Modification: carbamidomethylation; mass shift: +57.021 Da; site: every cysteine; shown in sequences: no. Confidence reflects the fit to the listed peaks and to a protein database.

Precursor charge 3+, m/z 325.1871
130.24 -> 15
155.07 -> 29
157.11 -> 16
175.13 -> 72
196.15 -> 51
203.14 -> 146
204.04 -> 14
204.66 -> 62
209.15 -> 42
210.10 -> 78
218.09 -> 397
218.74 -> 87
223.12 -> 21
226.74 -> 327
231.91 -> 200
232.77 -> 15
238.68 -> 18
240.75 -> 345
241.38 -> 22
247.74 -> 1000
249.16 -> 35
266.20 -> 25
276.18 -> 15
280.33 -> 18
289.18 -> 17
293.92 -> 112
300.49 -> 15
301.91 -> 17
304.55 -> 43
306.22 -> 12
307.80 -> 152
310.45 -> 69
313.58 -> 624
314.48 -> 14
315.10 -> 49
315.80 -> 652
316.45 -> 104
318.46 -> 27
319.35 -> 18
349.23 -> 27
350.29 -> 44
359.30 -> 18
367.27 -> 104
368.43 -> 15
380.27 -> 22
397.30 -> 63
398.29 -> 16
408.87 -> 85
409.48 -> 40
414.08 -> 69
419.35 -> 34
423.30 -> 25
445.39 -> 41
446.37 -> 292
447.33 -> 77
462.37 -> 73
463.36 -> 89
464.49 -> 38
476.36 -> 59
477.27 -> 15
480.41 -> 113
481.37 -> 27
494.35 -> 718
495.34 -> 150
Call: KHTLPSYK
Assignment confidence: almost certain, 99%
Molecular formula: C45H72N12O12; Calculated mass: 972.5393 Da; Error: +0.2 ppm; Explained intensity: 38%; Source protein: PDZ domain-containing protein 8 (Pdzd8, B9EJ80); Species: Mus musculus; Residues whose order the peaks leave open: K1-H2, S6-K8
Matched peaks:
b(4)-H2O^2 231.91
b(4)^2 240.75
y(4)^2 247.74
b(2) 266.20
b(3) 367.27
b(3) 13C 368.43
y(3) 397.30
y(3) 13C 398.29
b(4) 480.41
b(4) 13C 481.37
y(4) 494.35
y(4) 13C 495.34

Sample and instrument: The sample was prepared from Mus musculus. FLAG immunopurification from whole cell extracts, SDS-PAGE with silver staining, shotgun LC-MS/MS on an LTQ Orbitrap. Sample details: strain: Neuro2A; material: cells; extract: FLAG immunoprecipitate. Digested with trypsin. The mass spectrometer was LTQ Orbitrap. Fragment tolerance: 0.5 m/z.